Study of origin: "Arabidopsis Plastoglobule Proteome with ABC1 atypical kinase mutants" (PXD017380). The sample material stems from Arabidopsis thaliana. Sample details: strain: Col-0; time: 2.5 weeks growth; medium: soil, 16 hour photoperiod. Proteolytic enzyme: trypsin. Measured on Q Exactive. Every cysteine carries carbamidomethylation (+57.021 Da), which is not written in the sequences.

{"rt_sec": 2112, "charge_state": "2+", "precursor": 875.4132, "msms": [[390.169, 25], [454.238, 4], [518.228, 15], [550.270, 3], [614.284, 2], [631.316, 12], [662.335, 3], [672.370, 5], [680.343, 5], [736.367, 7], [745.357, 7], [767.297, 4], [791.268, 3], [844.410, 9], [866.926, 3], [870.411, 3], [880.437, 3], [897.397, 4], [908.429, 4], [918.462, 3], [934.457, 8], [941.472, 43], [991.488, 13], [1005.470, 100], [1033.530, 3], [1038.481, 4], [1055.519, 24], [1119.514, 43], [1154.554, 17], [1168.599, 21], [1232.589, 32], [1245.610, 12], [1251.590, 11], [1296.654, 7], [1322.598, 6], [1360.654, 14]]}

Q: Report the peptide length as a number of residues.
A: Its length is 15 residues.

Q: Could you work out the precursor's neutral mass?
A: The m/z less the proton mass (1.00728), all multiplied by 2, is 1748.812 Da.

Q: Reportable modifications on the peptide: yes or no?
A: Yes, report oxidation on M1 and oxidation on M12.

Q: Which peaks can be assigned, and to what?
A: y4 (550.270), y6 (736.367), y8 (908.429), y9 (1005.470), y10 (1119.514), y11 (1232.589), y12 (1360.654), b3 (390.169), b4 (518.228), b5 (631.316), b6 (745.357), y6-CH4SO (672.370), y9-CH4SO (941.472), y10-CH4SO (1055.519), y11-CH4SO (1168.599), y12-CH4SO (1296.654), b5-NH3 (614.284)

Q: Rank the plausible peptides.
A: M[Oxidation]ELQLNPGDSVM[Oxidation]DIR
Chance of being right: 99%